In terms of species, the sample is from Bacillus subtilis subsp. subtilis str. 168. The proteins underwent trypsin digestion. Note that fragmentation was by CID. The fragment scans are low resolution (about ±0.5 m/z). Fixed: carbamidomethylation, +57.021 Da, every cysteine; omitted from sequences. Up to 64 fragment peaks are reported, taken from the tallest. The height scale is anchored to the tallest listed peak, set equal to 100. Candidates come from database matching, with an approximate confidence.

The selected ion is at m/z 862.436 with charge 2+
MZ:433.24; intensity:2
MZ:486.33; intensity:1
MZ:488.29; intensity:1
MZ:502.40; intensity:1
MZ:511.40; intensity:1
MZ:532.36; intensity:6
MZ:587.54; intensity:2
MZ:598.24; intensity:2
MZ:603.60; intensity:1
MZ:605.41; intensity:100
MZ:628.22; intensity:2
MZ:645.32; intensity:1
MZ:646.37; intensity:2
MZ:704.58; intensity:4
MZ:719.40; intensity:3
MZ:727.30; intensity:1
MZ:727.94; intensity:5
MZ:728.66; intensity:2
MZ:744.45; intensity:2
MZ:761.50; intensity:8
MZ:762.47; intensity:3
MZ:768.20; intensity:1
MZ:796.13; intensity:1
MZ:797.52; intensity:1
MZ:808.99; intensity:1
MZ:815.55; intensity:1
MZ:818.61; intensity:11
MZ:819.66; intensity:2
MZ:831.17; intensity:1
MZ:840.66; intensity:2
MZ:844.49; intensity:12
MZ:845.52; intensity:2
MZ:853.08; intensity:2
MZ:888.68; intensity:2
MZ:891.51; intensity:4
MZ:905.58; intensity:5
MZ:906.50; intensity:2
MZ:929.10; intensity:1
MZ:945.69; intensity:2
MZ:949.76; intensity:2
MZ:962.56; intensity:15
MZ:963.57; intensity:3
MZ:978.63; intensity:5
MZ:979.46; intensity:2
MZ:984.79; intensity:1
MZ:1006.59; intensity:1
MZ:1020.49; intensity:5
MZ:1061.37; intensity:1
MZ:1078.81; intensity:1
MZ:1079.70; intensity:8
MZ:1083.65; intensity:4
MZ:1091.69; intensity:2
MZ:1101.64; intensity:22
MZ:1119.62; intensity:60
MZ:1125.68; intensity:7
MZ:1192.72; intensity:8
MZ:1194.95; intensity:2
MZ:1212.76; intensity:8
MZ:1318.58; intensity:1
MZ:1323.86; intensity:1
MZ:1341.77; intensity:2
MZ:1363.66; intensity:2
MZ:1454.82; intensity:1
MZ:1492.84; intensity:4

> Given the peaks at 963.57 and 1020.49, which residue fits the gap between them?
The residue matching the gap of 56.92 is glycine (G), residue mass 57.02.

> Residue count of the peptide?
17 residues long.

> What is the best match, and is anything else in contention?
GIVIESYGSGGVPFEGR
Certainty: 99%

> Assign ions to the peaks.
605.41 = y5, 704.58 = y6, 727.94 = y14²⁺, 761.50 = y7, 762.47 = b7, 818.61 = y8, 905.58 = y9, 962.56 = y10, 963.57 = b10, 1020.49 = b11, 1091.69 = a12, 1101.64 = b12-H2O, 1119.62 = b12, 1125.68 = y11, 1212.76 = y12, 1341.77 = y13, 1492.84 = b15

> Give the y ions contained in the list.
y5, y6, y7, y8, y9, y10, y11, y12, y13 and y14.